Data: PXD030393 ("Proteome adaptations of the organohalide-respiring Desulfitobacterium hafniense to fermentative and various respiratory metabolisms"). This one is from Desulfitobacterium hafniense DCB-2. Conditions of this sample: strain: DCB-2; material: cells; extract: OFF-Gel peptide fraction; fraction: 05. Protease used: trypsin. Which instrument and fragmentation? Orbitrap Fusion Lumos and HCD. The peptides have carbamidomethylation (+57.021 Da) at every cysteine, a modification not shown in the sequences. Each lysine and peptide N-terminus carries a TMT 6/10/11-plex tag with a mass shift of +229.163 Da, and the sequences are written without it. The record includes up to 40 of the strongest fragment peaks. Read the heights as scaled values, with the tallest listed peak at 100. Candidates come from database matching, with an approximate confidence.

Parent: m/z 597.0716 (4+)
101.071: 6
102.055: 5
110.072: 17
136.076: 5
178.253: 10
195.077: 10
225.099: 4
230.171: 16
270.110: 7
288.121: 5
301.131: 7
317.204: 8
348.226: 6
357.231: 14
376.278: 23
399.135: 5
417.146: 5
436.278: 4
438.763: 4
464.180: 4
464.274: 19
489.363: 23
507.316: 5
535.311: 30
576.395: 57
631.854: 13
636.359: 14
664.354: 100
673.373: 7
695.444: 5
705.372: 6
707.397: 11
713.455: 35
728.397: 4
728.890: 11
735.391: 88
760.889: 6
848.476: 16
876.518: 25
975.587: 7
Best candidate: SFAEALQM(+15.99)GTEVYHSLK (99%)
Modifications: oxidation on M8
Precursor mass error: +5.1 ppm
Intensity explained: 92%
Observed mass: 2384.257 Da
What each peak is:
101.071: 6 (immonium Q)
102.055: 5 (immonium E)
110.072: 17 (immonium H)
136.076: 5 (immonium Y)
178.253: 10 (none)
195.077: 10 (none)
225.099: 4 (int(HS))
230.171: 16 (tag ion)
270.110: 7 (int(GTE-H2O))
288.121: 5 (int(GTE))
301.131: 7 (int(YH))
317.204: 8 (b1)
348.226: 6 (y4-H2O²⁺)
357.231: 14 (y4²⁺)
376.278: 23 (y1)
399.135: 5 (none)
417.146: 5 (none)
436.278: 4 (a2)
438.763: 4 (y5²⁺)
464.180: 4 (none)
464.274: 19 (b2)
489.363: 23 (y2)
507.316: 5 (a3)
535.311: 30 (b3)
576.395: 57 (y3)
631.854: 13 (y9²⁺)
636.359: 14 (a4)
664.354: 100 (b4)
673.373: 7 (y10-CH4SO²⁺)
695.444: 5 (y4-H2O)
705.372: 6 (y10²⁺)
707.397: 11 (a5)
713.455: 35 (y4)
728.397: 4 (none)
728.890: 11 (none)
735.391: 88 (b5)
760.889: 6 (y11-NH3²⁺)
848.476: 16 (b6)
876.518: 25 (y5)
975.587: 7 (y6)